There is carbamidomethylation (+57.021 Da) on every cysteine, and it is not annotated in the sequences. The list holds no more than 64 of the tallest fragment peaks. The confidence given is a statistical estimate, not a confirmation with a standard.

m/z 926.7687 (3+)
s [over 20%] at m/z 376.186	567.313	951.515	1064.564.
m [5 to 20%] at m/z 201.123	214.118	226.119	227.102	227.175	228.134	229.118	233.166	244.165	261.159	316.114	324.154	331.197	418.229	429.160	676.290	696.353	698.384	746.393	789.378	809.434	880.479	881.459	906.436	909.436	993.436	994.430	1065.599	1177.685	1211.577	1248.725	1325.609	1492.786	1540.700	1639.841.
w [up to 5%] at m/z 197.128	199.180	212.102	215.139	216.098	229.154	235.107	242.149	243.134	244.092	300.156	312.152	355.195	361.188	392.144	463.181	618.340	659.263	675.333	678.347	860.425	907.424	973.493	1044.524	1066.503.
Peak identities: y2+ = 244.165 | y3+ = 331.197 | y4+ = 418.229 | y6+ = 618.340 | y7+ = 746.393 | y8+ = 906.436 | y11+ = 1211.577 | y14+ = 1540.700 | b2+ = 229.118 | b3+ = 376.186 | b6+ = 675.333 | b8+ = 909.436 | b12+ = 1325.609 | a2+ = 201.123 | internal-LQ[Deamidated]G = 300.156
Possible peptides:
  DLFLQ[Deamidated]GAYDTISQNFGTCQSLSSPK: 95%
Elemental formula: C121H184N30O43S
Mass error: -0.4 ppm
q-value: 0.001
Organism: Mus musculus
Stretches of unproven order: D1-L2, L4-G6, A7-Y8, D9-I11, Q13-N14, F15-T17, S20-L21, P24-K25

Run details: Sample organism: Mus musculus. Sample conditions: strain: NOD; material: pancreatic islets. Peptides were produced with trypsin as the protease. The mass spectrometer was timsTOF. The peak lists were processed by MaxQuant, which moves fragments of known charge to their 1+ m/z.